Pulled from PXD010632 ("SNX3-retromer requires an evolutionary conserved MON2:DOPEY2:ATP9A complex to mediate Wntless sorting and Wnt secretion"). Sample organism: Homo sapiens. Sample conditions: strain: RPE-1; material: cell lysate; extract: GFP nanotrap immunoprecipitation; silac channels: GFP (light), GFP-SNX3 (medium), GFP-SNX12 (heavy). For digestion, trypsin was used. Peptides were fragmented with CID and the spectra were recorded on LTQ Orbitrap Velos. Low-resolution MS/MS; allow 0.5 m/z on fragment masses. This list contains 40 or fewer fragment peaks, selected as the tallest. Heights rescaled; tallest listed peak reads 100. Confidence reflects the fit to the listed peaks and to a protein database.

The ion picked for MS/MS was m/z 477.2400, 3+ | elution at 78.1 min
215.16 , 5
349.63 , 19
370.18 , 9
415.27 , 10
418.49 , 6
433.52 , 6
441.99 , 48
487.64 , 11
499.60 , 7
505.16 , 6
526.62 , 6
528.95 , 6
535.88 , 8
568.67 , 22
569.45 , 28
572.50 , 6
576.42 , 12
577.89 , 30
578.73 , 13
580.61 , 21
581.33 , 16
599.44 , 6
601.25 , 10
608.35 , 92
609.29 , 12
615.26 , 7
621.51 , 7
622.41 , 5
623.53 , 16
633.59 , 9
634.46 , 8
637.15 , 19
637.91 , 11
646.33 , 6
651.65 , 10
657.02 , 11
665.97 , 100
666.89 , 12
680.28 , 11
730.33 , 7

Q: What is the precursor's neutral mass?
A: Evaluating 3 × (m/z − 1.00728) gives 1428.698 Da.

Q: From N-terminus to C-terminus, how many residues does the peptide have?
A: It has 11 residues.

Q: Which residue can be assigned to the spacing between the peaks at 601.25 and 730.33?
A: They sit 129.08 apart, and that matches glutamate (E) (residue mass 129.04).

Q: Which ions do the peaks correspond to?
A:
mz,ion
665.97,y10^2
608.35,y9^2
415.27,y3 or b7^2
601.25,y4
730.33,y5
526.62,y8^2
599.44,y9-18^2
215.16,b2

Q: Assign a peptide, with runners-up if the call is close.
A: VDYK(+8.01)ADEWLM(+15.99)K(+8.01)
P(correct): 0.99
Also possible: none

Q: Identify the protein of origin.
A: Myosin-10 (MYH10, P35580), residues 584 to 594; the same sequence is also encoded elsewhere (other genes: 1).

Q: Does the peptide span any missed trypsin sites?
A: Missed sites: 0.

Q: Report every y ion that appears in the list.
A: y4, y5, y8, y9 and y10.